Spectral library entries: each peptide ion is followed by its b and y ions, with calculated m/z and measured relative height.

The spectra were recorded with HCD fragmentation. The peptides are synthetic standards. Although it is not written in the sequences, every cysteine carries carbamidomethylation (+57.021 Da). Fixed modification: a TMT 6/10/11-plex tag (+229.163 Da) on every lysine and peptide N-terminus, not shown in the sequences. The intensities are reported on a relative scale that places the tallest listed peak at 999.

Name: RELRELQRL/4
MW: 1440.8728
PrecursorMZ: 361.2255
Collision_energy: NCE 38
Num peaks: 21
132.102 100 y1
193.639 355 b1++
258.161 488 b2++
262.171 200 b4+++
288.203 278 y2
305.185 333 b5+++
314.703 300 b3++
342.880 89 b6+++
385.566 322 b7+++
386.271 44 b1
392.753 67 b4++
407.748 733 y6++
416.262 999 y3
457.274 100 b5++
464.290 189 y7++
513.817 133 b6++
528.812 144 y8++
529.346 266 y4
577.846 200 b7++
628.398 67 b3
658.388 211 y5

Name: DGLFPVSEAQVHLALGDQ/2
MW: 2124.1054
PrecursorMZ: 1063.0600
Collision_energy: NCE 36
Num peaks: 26
147.076 70 y1
262.103 40 y2
319.125 40 y3
345.197 170 b1
402.219 150 b2
432.209 40 y4
503.246 50 y5
515.303 500 b3
616.330 30 y6
662.371 999 b4
753.389 140 y7
755.399 599 b12++
759.424 50 b5
811.941 230 b13++
847.459 230 b14++
852.457 20 y8
858.492 340 b6
904.001 20 b15++
945.524 120 b7
990.025 40 b17++
1074.567 200 b8
1145.604 260 b9
1273.663 470 b10
1372.731 420 b11
1463.749 30 y14
1509.790 10 b12

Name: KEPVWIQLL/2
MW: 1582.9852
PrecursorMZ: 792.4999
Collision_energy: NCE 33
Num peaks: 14
132.102 30 y1
245.186 30 y2
373.245 30 y3
456.800 180 b4++
549.839 470 b5++
587.428 30 b1
606.381 450 b6++
670.411 999 b7++
716.471 70 b2
726.953 270 b8++
912.592 80 b4
1098.671 90 b5
1211.755 80 b6
1339.814 10 b7

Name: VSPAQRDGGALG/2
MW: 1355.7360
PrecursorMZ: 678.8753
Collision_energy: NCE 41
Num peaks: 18
189.123 110 y2
329.239 539 b1
416.271 609 b2
434.764 250 b6++
492.277 999 b7++
513.323 20 b3
549.299 50 b9++
584.361 649 b4
584.817 90 b10++
641.359 20 b11++
645.331 50 y7
712.419 420 b5
773.390 40 y8
844.427 50 y9
941.480 310 y10
983.547 30 b7
1028.512 440 y11
1097.590 30 b9

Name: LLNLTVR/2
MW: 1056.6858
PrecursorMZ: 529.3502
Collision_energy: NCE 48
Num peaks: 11
175.119 789 y1
274.187 100 y2
343.254 539 b1
375.235 70 y3
456.338 390 b2
488.319 70 y4
570.381 999 b3
602.362 80 y5
683.465 230 b4
715.446 130 y6
784.513 70 b5

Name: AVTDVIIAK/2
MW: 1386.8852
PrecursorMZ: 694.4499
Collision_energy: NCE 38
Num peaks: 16
301.207 789 b1
376.276 490 y1
400.276 490 b2
447.313 629 y2
501.323 150 b3
560.397 490 y3
616.350 999 b4
673.481 300 y4
715.419 579 b5
772.549 260 y5
828.503 460 b6
887.576 90 y6
941.587 200 b7
988.624 160 y7
1012.624 80 b8
1087.692 90 y8

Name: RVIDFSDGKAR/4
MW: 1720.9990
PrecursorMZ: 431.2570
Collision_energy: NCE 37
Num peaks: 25
175.119 390 y1
193.639 170 b1++
243.174 40 b2++
246.156 30 y2
299.716 60 b3++
330.721 769 y4++
357.229 999 b4++
386.271 60 b1
388.235 130 y5++
430.763 150 b5++
431.751 420 y6++
474.279 100 b6++
485.340 30 b2
492.957 150 b9+++
505.285 559 y7++
516.636 130 b10+++
531.793 400 b7++
560.303 70 b8++
562.799 290 y8++
598.424 30 b3
619.341 120 y9++
668.875 80 y10++
713.451 100 b4
862.494 20 y6
1062.578 30 b7

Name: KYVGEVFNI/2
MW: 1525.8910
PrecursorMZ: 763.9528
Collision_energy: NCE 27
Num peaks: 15
246.145 120 y2
393.213 80 y3
453.794 20 b4++
492.282 10 y4
518.316 250 b5++
567.850 519 b6++
587.428 40 b1
641.384 719 b7++
698.405 999 b8++
750.491 20 b2
849.560 50 b3
906.581 10 b4
1035.624 50 b5
1134.692 90 b6
1281.761 60 b7

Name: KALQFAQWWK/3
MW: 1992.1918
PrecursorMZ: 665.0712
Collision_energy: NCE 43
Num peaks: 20
294.218 150 b1++
329.736 350 b2++
376.276 669 y1
386.278 500 b3++
450.308 999 b4++
523.842 360 b5++
559.360 230 b6++
562.355 490 y2
587.428 120 b1
623.390 140 b7++
658.465 80 b2
748.434 170 y3
771.549 80 b3
876.493 50 y4
899.608 90 b4
947.530 40 y5
1046.676 40 b5
1094.599 20 y6
1117.713 40 b6
1245.772 20 b7

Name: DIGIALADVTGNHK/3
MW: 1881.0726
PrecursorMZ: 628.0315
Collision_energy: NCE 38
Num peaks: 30
257.171 350 y2++
314.192 100 y3++
342.703 170 y4++
345.197 180 b1
376.276 599 y1
393.227 280 y5++
442.761 130 y6++
458.281 120 b2
500.275 40 y7++
513.335 340 y2
515.303 340 b3
535.793 20 y8++
592.335 30 y9++
627.378 150 y3
628.387 759 b4
684.399 340 y4
699.424 999 b5
753.909 10 b13++
785.447 330 y5
812.508 230 b6
883.545 100 b7
884.515 70 y6
998.572 470 b8
1070.579 50 y8
1097.640 40 b9
1183.663 10 y9
1198.688 10 b10
1254.700 10 y10
1255.710 10 b11
1369.752 10 b12